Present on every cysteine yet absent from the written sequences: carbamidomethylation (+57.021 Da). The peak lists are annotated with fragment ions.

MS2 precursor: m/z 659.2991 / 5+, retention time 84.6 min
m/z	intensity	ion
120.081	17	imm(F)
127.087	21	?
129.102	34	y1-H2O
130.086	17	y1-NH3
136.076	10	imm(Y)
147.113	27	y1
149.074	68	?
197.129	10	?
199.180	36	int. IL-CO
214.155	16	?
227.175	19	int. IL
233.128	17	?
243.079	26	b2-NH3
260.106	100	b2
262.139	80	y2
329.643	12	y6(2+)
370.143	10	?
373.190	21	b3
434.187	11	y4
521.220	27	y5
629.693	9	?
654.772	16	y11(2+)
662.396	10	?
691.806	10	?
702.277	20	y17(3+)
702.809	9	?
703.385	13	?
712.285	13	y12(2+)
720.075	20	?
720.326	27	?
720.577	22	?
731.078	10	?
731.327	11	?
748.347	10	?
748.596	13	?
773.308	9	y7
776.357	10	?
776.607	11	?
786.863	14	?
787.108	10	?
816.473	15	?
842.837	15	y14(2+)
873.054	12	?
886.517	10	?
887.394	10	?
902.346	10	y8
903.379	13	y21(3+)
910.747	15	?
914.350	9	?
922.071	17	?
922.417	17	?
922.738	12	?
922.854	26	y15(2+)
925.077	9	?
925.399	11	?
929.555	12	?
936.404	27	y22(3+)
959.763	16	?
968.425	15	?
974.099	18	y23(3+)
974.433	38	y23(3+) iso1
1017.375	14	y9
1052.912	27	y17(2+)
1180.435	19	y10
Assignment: MQILVERFK(+43.01)PYCNFDKYDEDHSGDDK (very likely, 85%)
PTMs: carbamylation on K9; Monoisotopic mass: 3291.4601 Da; Precursor error: -0.3 ppm; Explained intensity: 57%; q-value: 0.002; Measured neutral mass: 3291.459 Da

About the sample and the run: The digestion used trypsin. Note that the data were acquired on Orbitrap Exploris 480 with HCD fragmentation.